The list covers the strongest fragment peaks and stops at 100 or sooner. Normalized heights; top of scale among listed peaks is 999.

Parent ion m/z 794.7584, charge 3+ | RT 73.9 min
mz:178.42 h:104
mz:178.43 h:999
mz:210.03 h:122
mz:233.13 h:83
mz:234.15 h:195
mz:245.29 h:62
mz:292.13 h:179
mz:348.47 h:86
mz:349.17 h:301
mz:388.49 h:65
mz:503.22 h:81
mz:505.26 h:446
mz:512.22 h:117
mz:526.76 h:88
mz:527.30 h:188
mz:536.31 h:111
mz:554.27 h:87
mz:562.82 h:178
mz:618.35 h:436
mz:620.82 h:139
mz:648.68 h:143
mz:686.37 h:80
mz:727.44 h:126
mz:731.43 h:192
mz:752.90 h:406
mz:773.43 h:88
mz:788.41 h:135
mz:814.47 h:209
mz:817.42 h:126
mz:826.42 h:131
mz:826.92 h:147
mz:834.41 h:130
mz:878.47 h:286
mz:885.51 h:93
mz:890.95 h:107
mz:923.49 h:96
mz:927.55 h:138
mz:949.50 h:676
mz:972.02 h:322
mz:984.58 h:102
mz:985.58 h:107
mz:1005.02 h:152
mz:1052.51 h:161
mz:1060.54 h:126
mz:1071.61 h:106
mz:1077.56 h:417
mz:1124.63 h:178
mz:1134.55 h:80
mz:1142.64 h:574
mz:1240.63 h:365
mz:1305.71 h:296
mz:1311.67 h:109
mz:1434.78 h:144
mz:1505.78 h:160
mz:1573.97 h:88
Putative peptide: KAALTELSLGSAYQAM(ox)ILGVDSK (prob. 0.99)
Mass error: +0.9 ppm
Bond coverage: 14 of 22
Protein: Apolipoprotein B-100 (APOB, P04114)
Residues: 1702-1724
Taxon: Homo sapiens
Measured neutral mass: 2381.253 Da
Assignments: y2 (234.15), y3 (349.17), y5 (505.26), y6 (618.35), y7 (731.43), y8 (878.47), y9 (949.50), y10 (1077.56), y11 (1240.63), y11^2 (620.82), y12 (1311.67), b7 (727.44), b8 (814.47), b9 (927.55), b10 (984.58), b11 (1071.61), b11^2 (536.31), b12 (1142.64), b13 (1305.71), b15^2 (752.90), b16^2 (826.42), y9-CH4SO (885.51), y10-NH3 (1060.54), b11-H2O^2 (527.30), b12-H2O (1124.63), b12-H2O^2 (562.82), b16-H2O^2 (817.42), internal YQ (292.13), b16^2 iso1 (826.92), b10 iso1 (985.58)

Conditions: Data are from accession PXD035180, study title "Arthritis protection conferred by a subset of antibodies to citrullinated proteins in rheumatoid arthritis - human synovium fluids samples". The specimen is from Homo sapiens. Experimental condition: material: synovial fluid, immunoprecipitated; clinical group: rheumatoid arthritis. The enzyme used for digestion was trypsin. MS instrument: Orbitrap Fusion Lumos | fragmentation: HCD.